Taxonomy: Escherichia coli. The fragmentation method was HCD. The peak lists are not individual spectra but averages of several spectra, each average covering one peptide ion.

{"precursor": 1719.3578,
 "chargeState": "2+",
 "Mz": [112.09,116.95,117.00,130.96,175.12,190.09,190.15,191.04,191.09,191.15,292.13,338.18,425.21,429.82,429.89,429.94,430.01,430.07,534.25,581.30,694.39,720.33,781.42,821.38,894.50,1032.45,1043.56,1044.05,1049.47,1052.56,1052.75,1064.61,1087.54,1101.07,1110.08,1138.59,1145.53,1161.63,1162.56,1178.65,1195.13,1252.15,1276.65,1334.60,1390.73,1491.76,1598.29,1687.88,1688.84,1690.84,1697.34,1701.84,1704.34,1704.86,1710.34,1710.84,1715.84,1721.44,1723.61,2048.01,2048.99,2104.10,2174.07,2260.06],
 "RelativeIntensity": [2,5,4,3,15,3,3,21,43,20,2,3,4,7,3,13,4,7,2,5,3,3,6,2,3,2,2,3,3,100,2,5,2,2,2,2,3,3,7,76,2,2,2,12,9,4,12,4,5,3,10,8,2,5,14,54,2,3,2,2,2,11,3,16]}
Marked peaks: 175.12 y1; 338.18 y2; 425.21 y3; 581.30 y5; 694.39 y6; 781.42 y7; 894.50 y8; 1064.61 y10; 1178.65 y11; 1390.73 y13; 2104.10 y20; 1052.56 y20²⁺; 1110.08 y21²⁺; 1138.59 y22²⁺; 1195.13 y23²⁺; 1252.15 y24²⁺; 1598.29 y29²⁺; 534.25 b4; 720.33 b5; 821.38 b6; 1049.47 b8; 1162.56 b9; 1334.60 b11; 2260.06 b20; 1161.63 y11-NH3; 1276.65 y12-NH3; 1687.88 y16-NH3; 1043.56 y20-H2O²⁺; 1044.05 y20-NH3²⁺; 1101.07 y21-H2O²⁺; 1032.45 b8-NH3; 1145.53 b9-NH3; 1710.34 precursor-H2O²⁺; 1710.84 precursor-NH3²⁺; 292.13 internal YQ; 112.09 immonium R-NH3
Candidate peptides: {"LEYQWTNNIGDANTIGTRPDNGLLSLGVSYR": "99%"}
Molecular formula: C150H233N43O50; Matched intensity: 68%; Bonds covered: 19 of 30; Order not shown by the fragments: L1-E2, Y3-Q4, A12-R18, P19-D20, G22-L23, G27-V28